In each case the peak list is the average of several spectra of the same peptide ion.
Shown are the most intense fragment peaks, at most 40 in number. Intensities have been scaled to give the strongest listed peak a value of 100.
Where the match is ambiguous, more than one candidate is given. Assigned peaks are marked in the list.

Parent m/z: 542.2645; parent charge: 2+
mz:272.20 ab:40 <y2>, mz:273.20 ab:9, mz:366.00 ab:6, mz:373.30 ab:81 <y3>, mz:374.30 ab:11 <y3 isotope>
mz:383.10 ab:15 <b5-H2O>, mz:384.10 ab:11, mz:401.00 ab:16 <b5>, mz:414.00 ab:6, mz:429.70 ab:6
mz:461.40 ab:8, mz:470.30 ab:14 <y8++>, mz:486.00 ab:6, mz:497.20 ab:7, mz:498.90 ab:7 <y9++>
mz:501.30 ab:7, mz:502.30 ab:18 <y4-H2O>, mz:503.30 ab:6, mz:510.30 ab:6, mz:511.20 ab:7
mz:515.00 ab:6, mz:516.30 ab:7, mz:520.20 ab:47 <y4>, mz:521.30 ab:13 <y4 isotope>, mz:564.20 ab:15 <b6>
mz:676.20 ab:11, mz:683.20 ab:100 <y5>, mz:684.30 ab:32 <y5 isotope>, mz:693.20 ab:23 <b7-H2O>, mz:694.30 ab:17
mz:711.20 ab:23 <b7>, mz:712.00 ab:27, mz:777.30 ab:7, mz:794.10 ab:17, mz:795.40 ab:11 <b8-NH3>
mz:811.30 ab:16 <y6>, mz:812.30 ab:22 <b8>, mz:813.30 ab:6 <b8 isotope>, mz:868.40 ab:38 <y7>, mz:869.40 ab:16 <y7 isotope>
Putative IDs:
- SGAGQYFTPR, 99%
Elemental formula: C48H70N14O15
Calculated mass: 1082.5145 Da
Matched intensity: 76%
Organism: Escherichia coli

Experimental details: Derived from Escherichia coli. Fragmentation was done with CID. MS2 resolution: low (0.5 m/z tolerance).